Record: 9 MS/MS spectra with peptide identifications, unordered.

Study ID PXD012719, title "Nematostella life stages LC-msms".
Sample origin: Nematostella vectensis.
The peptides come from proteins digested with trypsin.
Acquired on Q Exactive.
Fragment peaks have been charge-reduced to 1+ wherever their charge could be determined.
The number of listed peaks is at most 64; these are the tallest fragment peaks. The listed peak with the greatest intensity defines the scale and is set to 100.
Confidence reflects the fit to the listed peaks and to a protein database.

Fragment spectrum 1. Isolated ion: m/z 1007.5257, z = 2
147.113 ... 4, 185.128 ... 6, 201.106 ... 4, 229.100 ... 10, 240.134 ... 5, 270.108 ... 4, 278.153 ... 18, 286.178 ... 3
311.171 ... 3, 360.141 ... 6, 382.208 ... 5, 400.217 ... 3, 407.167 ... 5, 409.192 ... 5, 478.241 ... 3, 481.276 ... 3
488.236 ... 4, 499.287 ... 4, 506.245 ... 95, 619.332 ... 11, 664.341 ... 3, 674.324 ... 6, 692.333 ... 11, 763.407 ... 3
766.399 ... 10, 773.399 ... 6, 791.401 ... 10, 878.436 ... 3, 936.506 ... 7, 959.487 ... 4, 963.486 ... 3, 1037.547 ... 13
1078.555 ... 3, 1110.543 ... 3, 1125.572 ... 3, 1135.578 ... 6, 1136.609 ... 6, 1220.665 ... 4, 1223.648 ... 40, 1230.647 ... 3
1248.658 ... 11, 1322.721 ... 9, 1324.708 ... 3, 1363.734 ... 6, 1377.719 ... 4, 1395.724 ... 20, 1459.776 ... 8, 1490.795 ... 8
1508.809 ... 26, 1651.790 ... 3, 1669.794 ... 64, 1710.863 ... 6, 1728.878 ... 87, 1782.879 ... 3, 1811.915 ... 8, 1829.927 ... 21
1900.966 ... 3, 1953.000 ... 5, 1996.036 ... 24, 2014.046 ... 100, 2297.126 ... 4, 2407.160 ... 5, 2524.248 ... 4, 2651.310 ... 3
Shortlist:
1. LATPGDHVSVTGIFLPMMK (almost certain, 99%)
Matched intensity: 80%
Protein: DNA replication licensing factor MCM7 (MCM7, A7SEF9)
Labelled peaks:
* 147.113 = y1
* 185.128 = b2
* 201.106 = internal-PM-CO
* 229.100 = internal-PM
* 270.108 = internal-PGD
* 278.153 = y2
* 286.178 = b3
* 360.141 = internal-PMM
* 407.167 = internal-PGDH
* 409.192 = y3
* 488.236 = y4-H2O
* 506.245 = y4
* 619.332 = y5
* 664.341 = a7
* 674.324 = b7-H2O
* 692.333 = b7
* 763.407 = a8
* 766.399 = y6
* 773.399 = b8-H2O
* 791.401 = b8
* 878.436 = b9
* 936.506 = y8
* 959.487 = b10-H2O
* 1037.547 = y9
* 1078.555 = b11
* 1135.578 = b12
* 1136.609 = y10
* 1220.665 = a13
* 1223.648 = y11
* 1230.647 = b13-H2O
* 1248.658 = b13
* 1322.721 = y12
* 1377.719 = b14-H2O
* 1395.724 = b14
* 1459.776 = y13
* 1490.795 = b15-H2O
* 1508.809 = b15
* 1710.863 = y16-H2O
* 1728.878 = y16
* 1811.915 = y17-H2O
* 1829.927 = y17
* 1900.966 = y18
* 2014.046 = p

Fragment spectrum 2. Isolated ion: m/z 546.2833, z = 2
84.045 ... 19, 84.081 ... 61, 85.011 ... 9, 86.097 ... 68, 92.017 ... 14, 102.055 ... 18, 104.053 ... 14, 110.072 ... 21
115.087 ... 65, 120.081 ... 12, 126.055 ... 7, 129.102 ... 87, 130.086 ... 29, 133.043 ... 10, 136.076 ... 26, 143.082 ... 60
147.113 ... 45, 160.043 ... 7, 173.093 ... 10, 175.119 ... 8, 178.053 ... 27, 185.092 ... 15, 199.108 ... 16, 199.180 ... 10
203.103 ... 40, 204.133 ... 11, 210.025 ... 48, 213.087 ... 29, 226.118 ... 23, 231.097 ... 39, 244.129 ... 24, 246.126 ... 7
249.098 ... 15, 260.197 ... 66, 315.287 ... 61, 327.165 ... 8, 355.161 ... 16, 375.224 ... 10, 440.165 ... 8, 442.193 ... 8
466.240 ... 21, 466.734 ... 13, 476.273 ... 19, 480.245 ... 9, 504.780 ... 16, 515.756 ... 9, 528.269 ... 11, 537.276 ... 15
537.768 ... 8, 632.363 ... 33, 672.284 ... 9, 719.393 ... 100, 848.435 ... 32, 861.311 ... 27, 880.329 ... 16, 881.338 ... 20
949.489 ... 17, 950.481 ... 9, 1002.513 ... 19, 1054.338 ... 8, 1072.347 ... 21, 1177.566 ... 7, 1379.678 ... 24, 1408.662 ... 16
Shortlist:
1. AATESGVTDLK (almost certain, 99%)
Matched intensity: 64%
Labelled peaks:
* 84.045 = immonium E-H2O
* 84.081 = immonium K-NH3
* 86.097 = immonium L/I
* 102.055 = immonium E
* 115.087 = a2
* 129.102 = y1-H2O
* 130.086 = y1-NH3
* 143.082 = b2
* 147.113 = y1
* 173.093 = internal-AT
* 203.103 = internal-TE-CO
* 213.087 = internal-TE-H2O
* 226.118 = b3-H2O
* 231.097 = internal-TE
* 244.129 = b3
* 260.197 = y2
* 355.161 = b4-H2O
* 375.224 = y3
* 442.193 = b5-H2O
* 466.240 = y9-H2O++
* 466.734 = y9-NH3++
* 476.273 = y4
* 537.276 = p-H2O++
* 537.768 = p-NH3++
* 632.363 = y6
* 719.393 = y7
* 848.435 = y8
* 949.489 = y9
* 1002.513 = y10-H2O

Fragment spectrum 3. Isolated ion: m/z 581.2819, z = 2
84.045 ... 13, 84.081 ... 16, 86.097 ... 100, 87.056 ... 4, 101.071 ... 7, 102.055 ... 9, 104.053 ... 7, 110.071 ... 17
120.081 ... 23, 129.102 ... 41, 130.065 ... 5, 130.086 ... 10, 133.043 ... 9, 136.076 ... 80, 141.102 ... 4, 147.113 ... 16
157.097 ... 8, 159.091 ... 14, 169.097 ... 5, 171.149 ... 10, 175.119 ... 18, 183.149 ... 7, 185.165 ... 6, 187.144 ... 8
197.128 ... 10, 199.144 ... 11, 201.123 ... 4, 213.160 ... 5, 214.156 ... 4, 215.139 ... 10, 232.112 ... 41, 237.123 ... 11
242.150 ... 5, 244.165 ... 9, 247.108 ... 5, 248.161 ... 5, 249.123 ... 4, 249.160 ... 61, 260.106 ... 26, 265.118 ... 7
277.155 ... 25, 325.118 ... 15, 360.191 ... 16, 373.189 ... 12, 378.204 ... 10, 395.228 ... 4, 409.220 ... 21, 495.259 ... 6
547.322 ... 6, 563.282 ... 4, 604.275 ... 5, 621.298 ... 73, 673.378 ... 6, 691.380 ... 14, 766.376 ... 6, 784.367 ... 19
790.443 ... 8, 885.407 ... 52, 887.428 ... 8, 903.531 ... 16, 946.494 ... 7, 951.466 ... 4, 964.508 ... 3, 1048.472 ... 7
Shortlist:
1. LYTYPDSFR (almost certain, 99%)
Matched intensity: 53%
Protein: Elongation factor 1-gamma (NEMVEDRAFT_v1g178546, A7RIW1)
Labelled peaks:
* 86.097 = immonium L/I
* 120.081 = immonium F
* 136.076 = immonium Y
* 175.119 = y1
* 237.123 = internal-YT-CO
* 247.108 = internal-YT-H2O
* 249.160 = a2
* 265.118 = internal-YT
* 277.155 = b2
* 360.191 = b3-H2O
* 378.204 = b3
* 409.220 = y3
* 604.275 = y5-NH3
* 621.298 = y5
* 784.367 = y6
* 885.407 = y7
* 1048.472 = y8

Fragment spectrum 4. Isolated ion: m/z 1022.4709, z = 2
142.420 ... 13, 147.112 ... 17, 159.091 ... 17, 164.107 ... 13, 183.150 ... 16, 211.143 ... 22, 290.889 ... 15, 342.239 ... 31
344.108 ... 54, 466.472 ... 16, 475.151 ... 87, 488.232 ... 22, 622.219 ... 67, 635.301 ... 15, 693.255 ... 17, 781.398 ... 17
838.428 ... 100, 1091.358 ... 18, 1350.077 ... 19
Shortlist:
1. [Acetyl]-ADDMFADLWVGSETGFLK (highly likely, 90%)
Matched intensity: 65%
Protein: WD repeat-containing protein 74 (NEMVEDRAFT_v1g197799, A7RIX5)
Labelled peaks:
* 147.112 = y1
* 159.091 = immonium W
* 344.108 = b3
* 475.151 = b4
* 622.219 = b5
* 693.255 = b6
* 781.398 = y7
* 838.428 = y8

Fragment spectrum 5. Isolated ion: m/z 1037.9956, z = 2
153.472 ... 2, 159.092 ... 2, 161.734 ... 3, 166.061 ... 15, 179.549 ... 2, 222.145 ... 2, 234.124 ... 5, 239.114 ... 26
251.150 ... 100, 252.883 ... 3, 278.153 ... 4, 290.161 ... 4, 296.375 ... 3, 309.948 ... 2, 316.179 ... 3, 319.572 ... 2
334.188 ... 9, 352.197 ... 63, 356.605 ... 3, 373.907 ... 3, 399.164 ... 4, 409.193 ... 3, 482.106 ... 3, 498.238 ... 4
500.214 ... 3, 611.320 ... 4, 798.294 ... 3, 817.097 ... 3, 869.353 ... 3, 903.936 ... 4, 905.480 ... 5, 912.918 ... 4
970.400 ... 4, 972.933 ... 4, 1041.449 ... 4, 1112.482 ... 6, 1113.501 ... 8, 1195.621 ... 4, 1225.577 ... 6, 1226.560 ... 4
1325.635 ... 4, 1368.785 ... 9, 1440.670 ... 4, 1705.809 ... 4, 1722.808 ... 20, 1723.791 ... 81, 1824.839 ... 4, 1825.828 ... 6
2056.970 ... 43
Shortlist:
1. IHTPWDVLAATAEEMMMK with an M+1 precursor (highly likely, 90%)
Matched intensity: 52%
Labelled peaks:
* 159.092 = immonium W
* 239.114 = internal-HT
* 251.150 = b2
* 278.153 = y2
* 334.188 = b3-H2O
* 352.197 = b3
* 399.164 = internal-PWD
* 409.193 = y3
* 498.238 = internal-PWDV
* 500.214 = internal-TPWD
* 611.320 = internal-PWDVL
* 869.353 = y7
* 970.400 = y8
* 1041.449 = y9
* 1112.482 = y10
* 1225.577 = y11
* 1722.808 = y15

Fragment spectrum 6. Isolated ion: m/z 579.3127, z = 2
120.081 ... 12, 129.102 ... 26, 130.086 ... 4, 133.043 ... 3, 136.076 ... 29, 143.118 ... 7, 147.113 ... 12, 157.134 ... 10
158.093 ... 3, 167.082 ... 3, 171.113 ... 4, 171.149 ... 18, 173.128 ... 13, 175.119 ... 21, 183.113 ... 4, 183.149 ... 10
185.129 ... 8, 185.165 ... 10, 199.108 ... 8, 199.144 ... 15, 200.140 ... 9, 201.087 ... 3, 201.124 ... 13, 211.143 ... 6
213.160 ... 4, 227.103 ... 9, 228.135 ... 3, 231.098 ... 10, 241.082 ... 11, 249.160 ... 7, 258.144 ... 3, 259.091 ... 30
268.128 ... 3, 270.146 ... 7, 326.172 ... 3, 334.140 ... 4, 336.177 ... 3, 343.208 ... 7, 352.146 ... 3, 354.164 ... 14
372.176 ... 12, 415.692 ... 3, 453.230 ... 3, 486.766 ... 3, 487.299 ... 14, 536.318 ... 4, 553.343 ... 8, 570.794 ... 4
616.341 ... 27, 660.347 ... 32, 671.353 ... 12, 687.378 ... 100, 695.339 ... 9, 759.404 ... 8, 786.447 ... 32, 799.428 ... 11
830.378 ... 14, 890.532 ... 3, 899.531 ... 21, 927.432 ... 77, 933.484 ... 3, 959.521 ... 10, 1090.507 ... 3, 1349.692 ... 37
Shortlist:
1. EELVAEQALR (almost certain, 99%)
Matched intensity: 37%
Protein: W2 domain-containing protein (NEMVEDRAFT_v1g241916, A7S047)
Labelled peaks:
* 158.093 = y1-NH3
* 175.119 = y1
* 231.098 = a2
* 241.082 = b2-H2O
* 259.091 = b2
* 354.164 = b3-H2O
* 372.176 = b3
* 453.230 = b4-H2O
* 487.299 = y4
* 570.794 = p-NH3++
* 616.341 = y5
* 687.378 = y6
* 786.447 = y7
* 899.531 = y8

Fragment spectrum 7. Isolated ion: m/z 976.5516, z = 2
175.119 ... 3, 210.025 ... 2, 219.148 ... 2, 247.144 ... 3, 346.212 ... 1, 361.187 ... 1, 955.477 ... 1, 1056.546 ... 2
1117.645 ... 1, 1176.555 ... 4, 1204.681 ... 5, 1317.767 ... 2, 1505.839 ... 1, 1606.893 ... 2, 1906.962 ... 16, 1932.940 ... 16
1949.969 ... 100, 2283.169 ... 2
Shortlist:
1. VFVTSTLSSDELLATIKK (highly likely, 90%)
Matched intensity: 11%
Protein: Copper transport protein ATOX1 (NEMVEDRAFT_v1g107040, A7S6X8)
Labelled peaks:
* 219.148 = a2
* 247.144 = b2
* 346.212 = b3
* 1117.645 = y10
* 1204.681 = y11
* 1317.767 = y12
* 1505.839 = y14
* 1606.893 = y15

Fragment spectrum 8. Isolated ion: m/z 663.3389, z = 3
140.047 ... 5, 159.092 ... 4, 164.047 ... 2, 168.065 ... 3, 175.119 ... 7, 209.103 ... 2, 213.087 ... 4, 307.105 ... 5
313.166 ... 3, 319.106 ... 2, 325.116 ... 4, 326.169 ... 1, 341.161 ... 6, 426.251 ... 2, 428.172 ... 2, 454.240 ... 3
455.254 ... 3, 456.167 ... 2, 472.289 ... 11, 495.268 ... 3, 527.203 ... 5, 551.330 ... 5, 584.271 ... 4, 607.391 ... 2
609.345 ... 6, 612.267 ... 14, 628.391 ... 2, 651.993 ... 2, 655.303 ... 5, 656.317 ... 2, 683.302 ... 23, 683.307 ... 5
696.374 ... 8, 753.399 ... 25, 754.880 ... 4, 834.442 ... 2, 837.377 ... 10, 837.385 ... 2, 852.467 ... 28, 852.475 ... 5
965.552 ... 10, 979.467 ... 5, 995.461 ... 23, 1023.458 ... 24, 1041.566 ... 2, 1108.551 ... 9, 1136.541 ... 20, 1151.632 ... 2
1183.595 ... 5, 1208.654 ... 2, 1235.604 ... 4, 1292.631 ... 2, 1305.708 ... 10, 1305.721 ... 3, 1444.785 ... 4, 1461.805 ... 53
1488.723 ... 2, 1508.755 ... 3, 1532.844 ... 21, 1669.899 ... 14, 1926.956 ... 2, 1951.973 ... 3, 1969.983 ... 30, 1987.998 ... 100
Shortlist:
1. RC[Carbamidomethyl]GTHAPGWIVGSHPSLR (almost certain, 99%)
Matched intensity: 58%
Labelled peaks:
* 159.092 = immonium W
* 175.119 = y1
* 319.106 = internal-C[Carbamidomethyl]GT
* 341.161 = internal-PGW
* 456.167 = internal-C[Carbamidomethyl]GTH
* 472.289 = y4
* 584.271 = a5
* 609.345 = y5
* 612.267 = b5
* 683.307 = b6
* 696.374 = y6
* 753.399 = y7
* 837.377 = b8
* 852.467 = y8
* 965.552 = y9
* 995.461 = a9
* 1023.458 = b9
* 1108.551 = a10
* 1136.541 = b10
* 1151.632 = y10
* 1208.654 = y11
* 1235.604 = b11
* 1292.631 = b12
* 1305.708 = y12
* 1987.998 = p

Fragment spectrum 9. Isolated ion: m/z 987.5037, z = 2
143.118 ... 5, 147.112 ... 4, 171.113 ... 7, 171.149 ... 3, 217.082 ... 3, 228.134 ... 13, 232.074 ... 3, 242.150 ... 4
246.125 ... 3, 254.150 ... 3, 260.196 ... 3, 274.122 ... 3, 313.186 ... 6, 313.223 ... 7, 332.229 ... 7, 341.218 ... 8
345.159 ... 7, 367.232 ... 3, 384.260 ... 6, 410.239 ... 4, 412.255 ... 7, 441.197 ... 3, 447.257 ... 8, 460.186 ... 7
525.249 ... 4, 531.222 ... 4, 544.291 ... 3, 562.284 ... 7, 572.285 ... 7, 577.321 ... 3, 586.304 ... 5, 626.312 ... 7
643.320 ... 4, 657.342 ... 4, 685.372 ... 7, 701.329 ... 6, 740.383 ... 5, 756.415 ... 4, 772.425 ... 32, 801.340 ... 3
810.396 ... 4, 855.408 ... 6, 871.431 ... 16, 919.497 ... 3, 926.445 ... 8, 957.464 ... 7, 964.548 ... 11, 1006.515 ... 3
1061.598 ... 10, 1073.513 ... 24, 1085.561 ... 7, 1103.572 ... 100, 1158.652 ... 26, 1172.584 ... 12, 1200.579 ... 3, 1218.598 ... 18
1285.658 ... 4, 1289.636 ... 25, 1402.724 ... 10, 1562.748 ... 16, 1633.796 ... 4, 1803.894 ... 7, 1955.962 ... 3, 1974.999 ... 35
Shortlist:
1. AVGLAC[Carbamidomethyl]LADPSFPIDDGKK (almost certain, 99%)
Matched intensity: 64%
Protein: Peptidase S1 domain-containing protein (NEMVEDRAFT_v1g229125, A7S0M2)
Labelled peaks:
* 143.118 = a2
* 147.112 = y1
* 171.113 = b2
* 228.134 = b3
* 232.074 = internal-AC[Carbamidomethyl]
* 242.150 = internal-GLA
* 246.125 = internal-C[Carbamidomethyl]L-CO
* 274.122 = internal-C[Carbamidomethyl]L
* 313.223 = a4
* 332.229 = y3
* 341.218 = b4
* 345.159 = internal-LAC[Carbamidomethyl]
* 384.260 = a5
* 412.255 = b5
* 441.197 = internal-PIDD
* 447.257 = y4
* 460.186 = internal-C[Carbamidomethyl]LAD
* 544.291 = a6
* 562.284 = y5
* 572.285 = b6
* 626.312 = internal-PIDDGK
* 685.372 = b7
* 756.415 = b8
* 772.425 = y7
* 871.431 = b9
* 919.497 = y8
* 1006.515 = y9
* 1085.561 = y10-H2O
* 1103.572 = y10
* 1200.579 = y11-H2O
* 1218.598 = y11
* 1289.636 = y12
* 1402.724 = y13
* 1562.748 = y14
* 1633.796 = y15
* 1803.894 = y17